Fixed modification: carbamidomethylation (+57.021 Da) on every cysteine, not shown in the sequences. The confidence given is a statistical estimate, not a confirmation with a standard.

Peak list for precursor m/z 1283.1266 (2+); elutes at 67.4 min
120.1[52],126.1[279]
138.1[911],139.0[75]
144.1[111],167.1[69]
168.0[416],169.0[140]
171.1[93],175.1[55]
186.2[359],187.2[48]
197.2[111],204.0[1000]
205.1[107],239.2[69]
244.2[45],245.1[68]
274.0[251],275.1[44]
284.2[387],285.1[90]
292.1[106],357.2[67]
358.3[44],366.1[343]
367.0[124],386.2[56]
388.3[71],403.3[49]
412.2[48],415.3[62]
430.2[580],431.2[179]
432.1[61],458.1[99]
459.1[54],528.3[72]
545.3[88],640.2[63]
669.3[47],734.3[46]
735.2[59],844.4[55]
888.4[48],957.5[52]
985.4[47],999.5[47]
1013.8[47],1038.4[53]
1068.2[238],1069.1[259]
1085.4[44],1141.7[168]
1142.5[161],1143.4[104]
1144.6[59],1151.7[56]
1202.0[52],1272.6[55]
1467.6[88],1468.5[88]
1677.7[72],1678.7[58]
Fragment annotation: no ion series assigned
Peptide: no confident match

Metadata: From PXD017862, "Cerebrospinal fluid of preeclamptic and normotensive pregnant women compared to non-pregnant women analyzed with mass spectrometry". Organism: Homo sapiens. The sample: material: cerebrospinal fluid. Protein cleavage by trypsin. Recorded with HCD fragmentation (instrument: Orbitrap Fusion Lumos). Fragment m/z values are accurate only to about 0.5.